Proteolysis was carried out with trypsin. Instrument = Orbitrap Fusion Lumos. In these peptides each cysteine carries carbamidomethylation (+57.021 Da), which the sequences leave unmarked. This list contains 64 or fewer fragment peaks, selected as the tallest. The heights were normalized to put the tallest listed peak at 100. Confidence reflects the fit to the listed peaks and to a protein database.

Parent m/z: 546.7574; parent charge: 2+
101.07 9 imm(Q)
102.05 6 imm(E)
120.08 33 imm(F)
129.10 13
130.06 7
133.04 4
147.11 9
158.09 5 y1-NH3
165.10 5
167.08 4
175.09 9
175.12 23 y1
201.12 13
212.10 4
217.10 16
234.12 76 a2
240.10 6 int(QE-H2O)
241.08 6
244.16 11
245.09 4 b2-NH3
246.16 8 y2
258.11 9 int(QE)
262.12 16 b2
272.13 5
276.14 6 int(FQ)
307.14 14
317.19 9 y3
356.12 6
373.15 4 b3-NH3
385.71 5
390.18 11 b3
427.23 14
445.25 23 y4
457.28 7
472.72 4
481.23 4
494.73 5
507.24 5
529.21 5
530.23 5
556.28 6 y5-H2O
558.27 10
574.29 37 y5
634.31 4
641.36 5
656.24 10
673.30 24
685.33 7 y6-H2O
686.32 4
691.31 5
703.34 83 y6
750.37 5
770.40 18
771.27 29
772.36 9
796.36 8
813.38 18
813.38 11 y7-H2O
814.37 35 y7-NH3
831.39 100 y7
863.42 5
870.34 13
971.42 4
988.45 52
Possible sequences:
1. NFQEEQAAR (very strong)
Modified residues: none; Molecular formula: C45H69N15O17; Mass error: +0.6 ppm; Matched intensity: 57%; Backbone bonds with an ion: 7 of 8; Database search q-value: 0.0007; Measured neutral mass: 1091.500 Da